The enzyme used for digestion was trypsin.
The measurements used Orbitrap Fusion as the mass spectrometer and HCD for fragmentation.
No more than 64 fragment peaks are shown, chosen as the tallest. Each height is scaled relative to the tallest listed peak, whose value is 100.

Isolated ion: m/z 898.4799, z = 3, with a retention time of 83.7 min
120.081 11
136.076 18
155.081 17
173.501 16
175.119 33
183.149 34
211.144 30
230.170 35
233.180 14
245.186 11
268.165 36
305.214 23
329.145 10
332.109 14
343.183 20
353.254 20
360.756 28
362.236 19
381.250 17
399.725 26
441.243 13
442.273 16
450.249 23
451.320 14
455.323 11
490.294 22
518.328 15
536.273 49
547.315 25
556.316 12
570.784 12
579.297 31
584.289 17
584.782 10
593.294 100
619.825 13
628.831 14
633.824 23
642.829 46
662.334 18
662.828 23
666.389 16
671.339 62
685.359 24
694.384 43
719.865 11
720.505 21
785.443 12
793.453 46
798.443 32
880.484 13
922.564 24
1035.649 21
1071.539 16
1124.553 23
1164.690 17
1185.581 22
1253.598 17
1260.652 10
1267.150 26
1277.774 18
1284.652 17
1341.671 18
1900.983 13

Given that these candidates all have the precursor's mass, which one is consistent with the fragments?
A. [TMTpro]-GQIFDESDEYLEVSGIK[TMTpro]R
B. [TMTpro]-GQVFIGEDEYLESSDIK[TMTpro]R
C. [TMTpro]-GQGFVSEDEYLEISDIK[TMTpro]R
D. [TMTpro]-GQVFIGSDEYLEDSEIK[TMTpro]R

C = [TMTpro]-GQGFVSEDEYLEISDIK[TMTpro]R. Matched b and y fragment ions: 5 for A, 6 for B, 18 for C and 5 for D.

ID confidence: 99%
Fragment annotation: 120.081 imm. F; 136.076 imm. Y; 175.119 y1; 305.214 cleaved tag; 332.109 int SED; 360.756 y3(2+); 362.236 b1; 490.294 b2; 518.328 y6(2+); 547.315 b3; 666.389 a4; 694.384 b4; 720.505 y3; 785.443 y10(2+); 793.453 b5; 880.484 b6; 922.564 y5; 1035.649 y6; 1124.553 b8; 1164.690 y7; 1253.598 b9; 1277.774 y8; 1900.983 y13